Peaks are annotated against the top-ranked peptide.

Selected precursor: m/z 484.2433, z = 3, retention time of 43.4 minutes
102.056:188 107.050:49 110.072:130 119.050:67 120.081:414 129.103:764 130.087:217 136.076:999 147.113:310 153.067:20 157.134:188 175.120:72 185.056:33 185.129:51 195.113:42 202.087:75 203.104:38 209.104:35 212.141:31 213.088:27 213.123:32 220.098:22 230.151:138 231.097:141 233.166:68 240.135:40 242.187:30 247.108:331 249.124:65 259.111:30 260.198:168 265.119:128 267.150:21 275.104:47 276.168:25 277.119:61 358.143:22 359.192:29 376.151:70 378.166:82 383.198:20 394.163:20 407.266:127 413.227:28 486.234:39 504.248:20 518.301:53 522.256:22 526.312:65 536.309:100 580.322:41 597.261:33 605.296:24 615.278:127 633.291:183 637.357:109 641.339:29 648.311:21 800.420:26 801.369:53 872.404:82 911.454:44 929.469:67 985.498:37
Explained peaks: 147.113 [y1 +K], 260.198 [y2 +L], 407.266 [y3 +F], 536.309 [y4 +E], 637.357 [y5 +T], 800.420 [y6 +Y], 929.469 [y7 +E], 394.163 [b3 +EYT], 522.256 [b4 +K], 129.103 [y1-H2O], 130.087 [y1-NH3], 242.187 [y2-H2O], 518.301 [y4-H2O], 911.454 [y7-H2O], 275.104 [b2-H2O], 376.151 [b3-H2O], 504.248 [b4-H2O], 633.291 [b5-H2O], 102.056 [a1], 265.119 [a2], 203.104 [int(TE-CO)], 212.141 [int(TK-H2O)], 213.088 [int(TE-H2O)], 230.151 [int(TK)], 231.097 [int(TE)], 249.124 [int(EF-CO)], 259.111 [int(EF-H2O)], 277.119 [int(EF)], 359.192 [int(TKE)], 378.166 [int(TEF)], 120.081 [F immonium], 136.076 [Y immonium]
First choice: EYTKEYTEFLK, probability 99%
Modified residues: none
Elemental formula: C68H99N13O22
Mass error: +3.7 ppm
Source protein: Lipoprotein (TPHV1_20210, A0A0B7GT70)
Neutral mass: 1449.708 Da
Residues whose order the peaks leave open: E1-T3
Likely interfering peptide: AIVQHAETVIAC(cam)DIHTR [z=4] - 175.120 [y1], 185.129 [b2], 276.168 [y2], 413.227 [y3], 526.312 [y4], 641.339 [y5], 801.369 [y6], 872.404 [y7]

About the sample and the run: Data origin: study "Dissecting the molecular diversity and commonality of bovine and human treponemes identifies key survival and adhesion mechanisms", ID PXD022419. The sample: material: cell pellet. The peptides come from proteins digested with trypsin. Spectrometer: Q Exactive.